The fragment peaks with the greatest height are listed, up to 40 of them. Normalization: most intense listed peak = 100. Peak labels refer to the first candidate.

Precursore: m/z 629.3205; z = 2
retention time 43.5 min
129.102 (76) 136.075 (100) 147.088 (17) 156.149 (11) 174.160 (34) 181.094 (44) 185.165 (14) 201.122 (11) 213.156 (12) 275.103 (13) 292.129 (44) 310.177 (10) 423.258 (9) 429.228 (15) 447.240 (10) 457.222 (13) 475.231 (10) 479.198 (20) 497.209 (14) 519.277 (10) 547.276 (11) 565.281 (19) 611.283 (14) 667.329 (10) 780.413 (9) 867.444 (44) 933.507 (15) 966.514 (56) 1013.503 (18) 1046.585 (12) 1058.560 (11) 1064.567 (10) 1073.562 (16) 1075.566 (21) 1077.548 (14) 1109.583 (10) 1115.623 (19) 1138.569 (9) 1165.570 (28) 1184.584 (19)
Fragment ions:
* 310.177 = y(2) +YK
* 423.258 = y(3) +L
* 667.329 = y(5) +ED
* 780.413 = y(6) +L
* 867.444 = y(7) +S
* 966.514 = y(8) +V
* 292.129 = b(2) +YQ
* 129.102 = y(1)-H2O
* 1077.548 = y(9)-NH3
* 275.103 = b(2)-NH3
* 136.075 = imm(Y)
Ranking: {"YQVSLEDLYK": 0.99}
Mods: none; Theoretical neutral mass: 1256.6289 Da; Share of listed intensity explained: 45%; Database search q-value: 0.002; Residues the ladder does not order: Y1-Q2, E6-D7, Y9-K10

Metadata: Protease: trypsin.